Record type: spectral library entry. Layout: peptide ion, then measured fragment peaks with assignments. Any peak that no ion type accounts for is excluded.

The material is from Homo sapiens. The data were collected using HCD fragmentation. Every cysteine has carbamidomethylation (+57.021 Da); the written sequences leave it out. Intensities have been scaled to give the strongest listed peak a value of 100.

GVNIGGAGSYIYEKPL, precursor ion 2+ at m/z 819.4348
129.102 ... 63 (a2), 136.075 ... 7 (immonium Y), 157.097 ... 25 (b2), 200.140 ... 41 (int(NI-CO)), 214.119 ... 7 (int(VN)), 226.153 ... 3 (int(KP)), 228.135 ... 12 (int(NI)), 229.155 ... 43 (y2),
240.133 ... 13 (int(EK-H2O)), 258.144 ... 7 (int(EK)), 271.141 ... 100 (b3), 293.113 ... 8 (int(YE)), 342.175 ... 4 (int(NIGG)), 356.231 ... 12 (a4), 357.249 ... 16 (y3), 384.222 ... 7 (b4),
406.199 ... 6 (int(IYE)), 421.210 ... 15 (int(YEK)), 481.239 ... 4 (b6-NH3), 486.291 ... 7 (y4), 552.284 ... 6 (b7-NH3), 649.355 ... 12 (y5), 684.361 ... 3 (y13 2+), 762.452 ... 5 (y6),
858.412 ... 3 (b10-H2O), 1069.560 ... 12 (y9), 1140.609 ... 4 (y10), 1197.613 ... 17 (y11), 1254.637 ... 67 (y12)
Match probability: 0.99

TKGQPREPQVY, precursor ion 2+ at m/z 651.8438
136.075 ... 9 (immonium Y), 182.081 ... 14 (y1), 186.086 ... 2 (int(GQ)), 212.138 ... 10 (b2-H2O), 213.123 ... 4 (b2-NH3), 226.118 ... 5 (int(QP)), 230.150 ... 30 (b2), 269.161 ... 4 (b3-H2O),
281.150 ... 11 (y2), 287.172 ... 6 (b3), 325.185 ... 3 (int(PQV)), 398.200 ... 5 (b4-NH3), 415.231 ... 11 (b4), 502.764 ... 4 (b9-H2O 2+), 503.261 ... 5 (b9-NH3 2+), 506.257 ... 4 (y4),
511.771 ... 57 (b9 2+), 552.791 ... 5 (b10-NH3 2+), 561.305 ... 29 (b10 2+), 601.320 ... 14 (y10 2+), 608.310 ... 6 (int(PREPQ)), 642.832 ... 4 (parent-H2O 2+), 643.328 ... 12 (parent-NH3 2+), 668.391 ... 4 (b6),
797.425 ... 12 (b7), 871.426 ... 3 (y7-NH3), 888.454 ... 63 (y7), 1016.508 ... 7 (y8), 1022.536 ... 32 (b9), 1056.503 ... 10 (y9-NH3), 1073.534 ... 100 (y9), 1121.605 ... 6 (b10)
Match probability: 0.99

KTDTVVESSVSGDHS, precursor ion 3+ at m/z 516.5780
110.072 ... 11 (immonium H), 147.077 ... 2 (int(SS-CO)), 157.061 ... 2 (int(SS-H2O)), 159.113 ... 8 (int(SV-CO)), 173.129 ... 1 (int(TV-CO)), 175.073 ... 2 (int(SS)), 183.113 ... 2 (int(TV-H2O)), 187.108 ... 3 (int(SV)),
201.124 ... 7 (int(TV)), 225.099 ... 8 (y2-H2O), 229.118 ... 9 (int(VE)), 243.110 ... 21 (y2), 253.093 ... 2 (int(DH)), 298.140 ... 6 (int(DTV-H2O)), 301.137 ... 2 (y6 2+), 316.151 ... 3 (int(DTV)),
318.131 ... 2 (int(TDT)), 322.684 ... 4 (b6 2+), 345.179 ... 2 (b3), 358.137 ... 2 (y3), 387.208 ... 4 (b7 2+), 397.148 ... 16 (y4-H2O), 415.160 ... 22 (y4), 421.714 ... 2 (b8-H2O 2+),
428.217 ... 4 (b4-H2O), 430.720 ... 2 (b8 2+), 446.227 ... 7 (b4), 484.179 ... 15 (y5-H2O), 502.190 ... 100 (y5), 527.282 ... 10 (b5-H2O), 545.294 ... 43 (b5), 583.250 ... 7 (y6-H2O),
601.259 ... 31 (y6), 626.352 ... 8 (b6-H2O), 644.364 ... 34 (b6), 670.282 ... 3 (y7-H2O), 688.293 ... 18 (y7), 755.399 ... 4 (b7-H2O), 773.409 ... 17 (b7), 775.318 ... 23 (y8),
842.427 ... 10 (b8-H2O), 860.428 ... 3 (b8), 904.367 ... 7 (y9), 929.462 ... 18 (b9-H2O), 947.470 ... 14 (b9)
Match probability: 0.99

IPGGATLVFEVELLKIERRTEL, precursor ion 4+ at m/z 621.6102
102.055 ... 10 (immonium E), 120.081 ... 78 (immonium F), 183.151 ... 5 (a2), 185.166 ... 6 (int(LV-CO)), 199.181 ... 24 (int(LL-CO)), 211.145 ... 6 (b2), 213.161 ... 5 (int(LV)), 227.177 ... 9 (int(LL)),
249.123 ... 12 (int(FE-CO)), 277.119 ... 12 (int(FE)), 283.141 ... 11 (int(PGGA)), 384.190 ... 6 (int(PGGAT)), 469.279 ... 5 (a6), 479.262 ... 17 (b6-H2O), 497.270 ... 31 (b6), 579.355 ... 12 (y9 2+),
592.345 ... 12 (y14 3+), 610.358 ... 24 (b7), 635.898 ... 20 (y10 2+), 674.406 ... 5 (y5), 700.418 ... 41 (y11 2+), 709.425 ... 23 (b8), 749.951 ... 67 (y12 2+), 805.476 ... 8 (y13-H2O 2+),
805.966 ... 12 (y13-NH3 2+), 814.472 ... 54 (y13 2+), 856.499 ... 7 (b9), 888.008 ... 100 (y14 2+), 937.540 ... 29 (y15 2+), 985.563 ... 5 (y16-NH3 2+), 1044.635 ... 9 (y8), 1137.161 ... 4 (y20 2+)
Match probability: 0.99